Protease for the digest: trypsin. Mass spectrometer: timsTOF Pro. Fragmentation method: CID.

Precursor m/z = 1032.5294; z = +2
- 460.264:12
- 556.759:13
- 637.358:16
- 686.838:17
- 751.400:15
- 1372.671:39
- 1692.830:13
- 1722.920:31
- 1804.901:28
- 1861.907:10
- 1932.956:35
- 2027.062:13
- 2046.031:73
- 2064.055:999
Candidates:
  THTIAINNANTFQHQLGAL	90%
Modifications: none
Molecular formula: C90H142N28O28
Monoisotopic mass: 2063.0548 Da
Error: -5.1 ppm
Neutral mass: 2063.044 Da
Termini: one end was not made by the enzyme
Order taken from the database: T1-I6, N8-L16
Annotation: b6 at 637.358; b7 at 751.400; b16 at 1804.901; b17 at 1861.907; b18 at 1932.956